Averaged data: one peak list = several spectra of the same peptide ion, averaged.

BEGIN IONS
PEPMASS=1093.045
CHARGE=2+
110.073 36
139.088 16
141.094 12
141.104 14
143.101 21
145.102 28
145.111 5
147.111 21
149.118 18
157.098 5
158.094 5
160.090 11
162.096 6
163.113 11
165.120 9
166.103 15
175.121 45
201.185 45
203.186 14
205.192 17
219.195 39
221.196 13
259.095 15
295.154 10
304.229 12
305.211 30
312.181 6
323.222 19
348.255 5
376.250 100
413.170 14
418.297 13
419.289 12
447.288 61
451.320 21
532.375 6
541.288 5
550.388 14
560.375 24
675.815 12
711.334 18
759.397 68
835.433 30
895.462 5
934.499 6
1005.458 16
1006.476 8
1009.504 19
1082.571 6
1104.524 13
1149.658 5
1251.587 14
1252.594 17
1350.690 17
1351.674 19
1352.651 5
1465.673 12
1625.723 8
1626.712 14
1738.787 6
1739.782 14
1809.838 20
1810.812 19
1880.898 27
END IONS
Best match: (itraq8)-AALC(cam)DVFVMDAFGTAHR
Est. probability: 0.99
PTMs: an iTRAQ 8-plex tag on the N-terminus and carbamidomethylation on C4; Formula: C89[13C]7H149N26[15N]O27S2; Calculated monoisotopic mass: 2184.0763 Da; Share of listed intensity explained: 55%; Species: Escherichia coli; Order not fixed by the main ion series: M9-D10, A11-F12, G13-A15
Assigned peaks: y1 at 175.121 | y2 at 312.181 | y5 at 541.288 | y7 at 759.397 | y9 at 1005.458 | y10 at 1104.524 | y11 at 1251.587 | y12 at 1350.690 | y12(2+) at 675.815 | y13 at 1465.673 | y14 at 1625.723 | y15 at 1738.787 | y16 at 1809.838 | b1 at 376.250 | b2 at 447.288 | b3 at 560.375 | b5 at 835.433 | b6 at 934.499 | y1-17 at 158.094 | y2-17 at 295.154 | a1 at 348.255 | a2 at 419.289 | a3 at 532.375 | H immonium at 110.073 | tag ion at 305.211 | y9 isotope at 1006.476 | y11 isotope at 1252.594 | y12 isotope at 1351.674 | y14 isotope at 1626.712 | y16 isotope at 1810.812

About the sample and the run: This sample is of Escherichia coli origin. The technique used to fragment the peptides was HCD.